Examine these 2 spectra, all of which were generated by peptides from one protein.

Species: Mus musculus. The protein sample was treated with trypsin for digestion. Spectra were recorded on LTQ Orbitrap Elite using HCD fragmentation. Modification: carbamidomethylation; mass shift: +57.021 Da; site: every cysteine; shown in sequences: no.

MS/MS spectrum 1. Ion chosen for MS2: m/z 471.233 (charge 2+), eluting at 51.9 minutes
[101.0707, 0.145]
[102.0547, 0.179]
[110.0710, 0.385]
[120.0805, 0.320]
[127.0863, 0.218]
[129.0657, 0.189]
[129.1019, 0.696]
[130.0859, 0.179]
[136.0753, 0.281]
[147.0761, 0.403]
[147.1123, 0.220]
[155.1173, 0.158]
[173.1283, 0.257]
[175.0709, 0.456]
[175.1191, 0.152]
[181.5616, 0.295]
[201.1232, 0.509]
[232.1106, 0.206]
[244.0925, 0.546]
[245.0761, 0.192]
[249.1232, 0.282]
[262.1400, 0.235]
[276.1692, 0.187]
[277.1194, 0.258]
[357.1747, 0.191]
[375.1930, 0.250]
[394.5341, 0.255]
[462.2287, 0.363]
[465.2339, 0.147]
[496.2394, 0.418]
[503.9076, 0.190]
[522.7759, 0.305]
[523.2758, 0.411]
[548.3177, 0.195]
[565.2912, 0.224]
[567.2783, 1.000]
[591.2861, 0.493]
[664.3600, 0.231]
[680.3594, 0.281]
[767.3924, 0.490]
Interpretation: SSSIASFKD
Certainty: 0.99
Marked peaks: 120.0805 imm F, 147.0761 a2+, 175.0709 b2+, 244.0925 b3-H2O+, 262.1400 y2+, 357.1747 b4-H2O+, 462.2287 p-H2O++, 496.2394 y4+, 567.2783 y5+, 680.3594 y6+, 767.3924 y7+

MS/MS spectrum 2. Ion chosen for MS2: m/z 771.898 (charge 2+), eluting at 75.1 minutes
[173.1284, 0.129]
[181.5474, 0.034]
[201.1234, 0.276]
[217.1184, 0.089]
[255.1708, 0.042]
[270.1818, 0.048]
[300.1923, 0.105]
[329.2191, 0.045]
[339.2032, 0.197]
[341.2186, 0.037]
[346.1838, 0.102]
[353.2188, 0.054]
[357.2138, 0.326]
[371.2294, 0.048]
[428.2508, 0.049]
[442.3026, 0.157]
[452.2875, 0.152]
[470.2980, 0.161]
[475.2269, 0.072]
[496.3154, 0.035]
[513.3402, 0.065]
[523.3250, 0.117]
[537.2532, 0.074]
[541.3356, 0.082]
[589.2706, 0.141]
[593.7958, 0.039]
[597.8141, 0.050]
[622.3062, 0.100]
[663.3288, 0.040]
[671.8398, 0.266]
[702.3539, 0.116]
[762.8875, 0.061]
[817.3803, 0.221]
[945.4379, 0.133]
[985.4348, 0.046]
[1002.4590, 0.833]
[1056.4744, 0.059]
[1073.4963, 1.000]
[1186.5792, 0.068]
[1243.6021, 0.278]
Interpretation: SLVGIAGQDLNEGNR
Certainty: 0.99
Marked peaks: 173.1284 a2+, 201.1234 b2+, 270.1818 int. LVG, 300.1923 b3+, 329.2191 a4+, 339.2032 b4-H2O+, 341.2186 int. VGIA, 346.1838 y3+, 357.2138 b4+, 442.3026 a5+, 452.2875 b5-H2O+, 470.2980 b5+, 475.2269 y4+, 513.3402 a6+, 523.3250 b6-H2O+, 537.2532 y10++, 541.3356 b6+, 589.2706 y5+, 593.7958 y11++, 622.3062 y12++, 663.3288 y13-NH3++, 671.8398 y13++, 702.3539 y6+, 762.8875 p-H2O++, 817.3803 y7+, 945.4379 y8+, 985.4348 y9-NH3+, 1002.4590 y9+, 1056.4744 y10-NH3+, 1073.4963 y10+, 1186.5792 y11+, 1243.6021 y12+

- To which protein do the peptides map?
  Plastin-2 (Lcp1, Q61233).

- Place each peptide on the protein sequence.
  SLVGIAGQDLNEGNR (474-488), SSSIASFKD (535-543).

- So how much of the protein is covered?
  Out of 627 residues, 24; that is 4%.